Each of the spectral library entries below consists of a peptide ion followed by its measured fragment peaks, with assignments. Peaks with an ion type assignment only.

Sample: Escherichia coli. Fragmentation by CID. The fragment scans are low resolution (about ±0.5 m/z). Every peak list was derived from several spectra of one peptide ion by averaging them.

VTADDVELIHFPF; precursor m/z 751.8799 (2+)
263.10 : 17 <y2>
410.20 : 24 <y3>
484.30 : 11 <b5-H2O>
502.20 : 11 <b5>
547.20 : 100 <y4>
548.20 : 20 <y4 iso1>
583.20 : 15 <b6-H2O>
601.20 : 14 <b6>
651.80 : 7 <y11(2+)>
660.40 : 35 <y5>
661.40 : 12 <y5 iso1>
669.50 : 14 <b12(2+)>
702.50 : 10 <y12(2+)>
712.20 : 16 <b7-H2O>
773.40 : 33 <y6>
774.50 : 12 <y6 iso1>
825.30 : 21 <b8-H2O>
826.40 : 6 <b8-H2O iso1>
843.30 : 17 <b8>
844.20 : 7 <b8 iso1>
902.40 : 52 <y7>
903.50 : 24 <y7 iso1>
938.30 : 35 <b9-H2O>
956.50 : 83 <b9>
957.50 : 24 <b9 iso1>
1001.60 : 16 <y8>
1093.40 : 51 <b10>
1094.50 : 21 <b10 iso1>
1116.60 : 12 <y9>
1117.50 : 8 <y9 iso1>
1231.50 : 16 <y10>
1232.50 : 11 <y10 iso1>
1240.40 : 45 <b11>
1241.50 : 29 <b11 iso1>
1302.50 : 28 <y11>
1303.60 : 19 <y11 iso1>
Reliability: near certain, 99%

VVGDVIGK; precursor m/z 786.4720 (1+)
317.30 : 87 <y3>
343.20 : 18 <a4>
353.20 : 13 <b4-H2O>
371.20 : 67 <b4>
372.20 : 10 <b4 iso1>
452.30 : 19 <b5-H2O>
470.20 : 74 <b5>
471.30 : 14 <b5 iso1>
531.30 : 15 <y5>
555.30 : 34 <a6>
565.30 : 23 <b6-H2O>
583.30 : 100 <b6>
584.40 : 22 <b6 iso1>
588.20 : 93 <y6>
622.40 : 16 <b7-H2O>
640.30 : 42 <b7>
641.30 : 11 <b7 iso1>
768.50 : 64 <prec-H2O>
Reliability: near certain, 99%

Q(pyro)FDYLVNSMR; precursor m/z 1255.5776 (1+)
537.00 : 10 <b4>
538.10 : 1 <b4 iso1>
650.10 : 10 <b5>
651.10 : 2 <b5 iso1>
749.10 : 4 <b6>
882.30 : 100 <y7>
883.30 : 22 <y7 iso1>
997.30 : 2 <y8>
1237.30 : 16 <prec-H2O>
1238.40 : 31 <prec-NH3>
Reliability: near certain, 99%

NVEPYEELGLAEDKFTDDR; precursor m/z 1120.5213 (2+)
506.30 : 4 <y4>
653.40 : 9 <y5>
781.50 : 28 <y6>
782.50 : 11 <y6 iso1>
896.50 : 13 <y7>
897.50 : 6 <y7 iso1>
940.70 : 14 <y16-H2O(2+)>
949.70 : 100 <y16(2+)>
974.60 : 3 <b8>
1007.60 : 4 <y8-H2O>
1013.90 : 20 <y17(2+)>
1025.40 : 11 <y8>
1026.60 : 8 <y8 iso1>
1096.60 : 23 <y9>
1097.60 : 15 <y9 iso1>
1198.50 : 6 <b11-NH3>
1209.50 : 6 <y10>
1210.60 : 3 <y10 iso1>
1266.60 : 21 <y11>
1267.70 : 18 <y11 iso1>
1344.70 : 4 <b12>
1379.70 : 12 <y12>
1490.70 : 3 <y13-H2O>
1491.60 : 4 <y13-NH3>
1508.60 : 8 <y13>
1717.70 : 3 <b15-NH3>
1897.90 : 10 <y16>
1899.10 : 11 <y16 iso1>
1933.90 : 7 <b17-NH3>
1950.80 : 15 <b17>
1951.80 : 13 <b17 iso1>
Reliability: near certain, 99%

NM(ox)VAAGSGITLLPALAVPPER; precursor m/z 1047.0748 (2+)
498.20 : 60 <y4>
499.30 : 11 <y4 iso1>
597.30 : 6 <y5>
781.40 : 4 <y7>
799.30 : 6 <b9-H2O>
817.40 : 6 <b9>
818.40 : 3 <b9 iso1>
900.40 : 4 <b10-H2O>
918.50 : 3 <b10>
949.50 : 100 <y9>
950.50 : 52 <y9 iso1>
1013.50 : 18 <b11-H2O>
1014.40 : 15 <b11-H2O iso1>
1062.60 : 29 <y10>
1063.60 : 16 <y10 iso1>
1126.50 : 22 <b12-H2O>
1144.50 : 43 <b12>
1145.50 : 24 <b12 iso1>
1175.70 : 11 <y11>
1176.70 : 7 <y11 iso1>
1276.70 : 22 <y12>
1277.70 : 17 <y12 iso1>
1312.70 : 3 <b14>
1389.80 : 3 <y13>
1425.80 : 5 <b15>
1426.70 : 3 <b15 iso1>
1446.80 : 6 <y14>
1447.80 : 5 <y14 iso1>
1496.70 : 5 <b16>
1497.80 : 4 <b16 iso1>
1533.90 : 3 <y15>
1534.90 : 3 <y15 iso1>
1578.80 : 8 <b17-NH3>
1590.90 : 6 <y16>
1591.80 : 5 <y16 iso1>
1595.70 : 52 <b17>
1596.80 : 37 <b17 iso1>
1662.00 : 4 <y17>
1732.90 : 4 <y18>
Reliability: near certain, 99%